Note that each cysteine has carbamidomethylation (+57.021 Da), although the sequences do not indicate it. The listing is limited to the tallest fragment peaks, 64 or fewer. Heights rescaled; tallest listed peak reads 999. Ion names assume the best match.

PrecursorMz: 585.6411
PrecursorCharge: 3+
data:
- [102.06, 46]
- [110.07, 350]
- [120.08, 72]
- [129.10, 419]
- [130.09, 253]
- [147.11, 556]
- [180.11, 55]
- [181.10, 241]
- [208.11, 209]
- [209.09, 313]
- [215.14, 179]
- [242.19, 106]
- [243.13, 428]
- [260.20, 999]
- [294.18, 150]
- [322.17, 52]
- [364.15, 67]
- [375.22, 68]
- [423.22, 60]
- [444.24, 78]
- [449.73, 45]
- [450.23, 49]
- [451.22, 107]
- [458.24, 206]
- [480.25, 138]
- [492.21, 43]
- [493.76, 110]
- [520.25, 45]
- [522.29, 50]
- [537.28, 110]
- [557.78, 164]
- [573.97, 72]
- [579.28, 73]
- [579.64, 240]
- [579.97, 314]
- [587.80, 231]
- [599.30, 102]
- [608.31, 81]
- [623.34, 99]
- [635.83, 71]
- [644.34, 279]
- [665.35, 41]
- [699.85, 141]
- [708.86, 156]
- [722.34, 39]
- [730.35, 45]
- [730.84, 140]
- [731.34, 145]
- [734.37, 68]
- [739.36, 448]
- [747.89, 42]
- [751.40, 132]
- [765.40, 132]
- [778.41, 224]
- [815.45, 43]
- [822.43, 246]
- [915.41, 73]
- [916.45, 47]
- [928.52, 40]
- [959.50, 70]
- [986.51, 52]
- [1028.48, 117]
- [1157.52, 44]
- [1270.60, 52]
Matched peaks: {"y1 +K": 147.11, "y2 +I": 260.20, "y3 +D": 375.22, "y4 +F": 522.29, "y5 +T": 623.34, "y6 +Q": 751.40, "y7 +A": 822.43, "y8 +H": 959.50, "y8^2": 480.25, "y9^2 +N": 537.28, "y10^2 +T": 587.80, "y11^2 +L": 644.34, "y12^2 +E": 708.86, "y13^2 +L": 765.40, "y1-H2O": 129.10, "y1-NH3": 130.09, "y2-H2O": 242.19, "y6-NH3": 734.37, "y10-NH3^2": 579.28, "y11-NH3^2": 635.83, "y12-H2O^2": 699.85, "b2-H2O": 208.11, "b2-NH3": 209.09, "b3-NH3": 322.17, "b4-H2O": 450.23, "b4-NH3": 451.22, "b6-NH3": 665.35, "b7-H2O": 778.41, "b8-NH3": 916.45, "b8-H2O^2": 458.24, "b9-H2O": 986.51, "b9-H2O^2": 493.76, "b10-H2O^2": 557.78, "b11-H2O^2": 608.31, "b13-H2O^2": 739.36, "prec-H2O^3": 579.64, "internal-LT": 215.14, "internal-LE": 243.13, "internal-TFD": 364.15, "internal-QTFD": 492.21, "imm(E)": 102.06, "imm(H)": 110.07, "imm(F)": 120.08, "prec-H2O^3 M+1": 579.97}
Proposed sequence: QPLELTNHAQTFDIK
Probability correct: 0.99
PTMs: none
Molecular formula: C78H123N21O25
Precursor mass error: +0.9 ppm
Matched intensity: 83%
Bond coverage: 13 of 14
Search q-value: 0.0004
Protein: Small ribosomal subunit protein uS9 (rpsI, Q2SZ68)
Position in protein: 50-64
Organism: Burkholderia thailandensis
Measured neutral mass: 1753.901 Da
Stretches of unproven order: Q1-P2

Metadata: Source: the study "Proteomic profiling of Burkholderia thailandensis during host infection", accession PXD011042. Species in the dataset: Homo sapiens and Burkholderia thailandensis. The study applies BONCAT labelling (azidonorleucine incorporated through an engineered methionyl-tRNA synthetase, then biotin click chemistry and streptavidin enrichment) to Burkholderia thailandensis. It profiles the bacterial proteome during infection of A549 human lung epithelial cells and compares it with bacterial monoculture in LB. Input lysates and enriched eluates were analysed, with three biological replicates per condition for the quantitative comparison. Sample conditions: extract: total lysate (input); fraction: gel band 10. The enzyme used for digestion was trypsin. Acquisition was done on Q Exactive.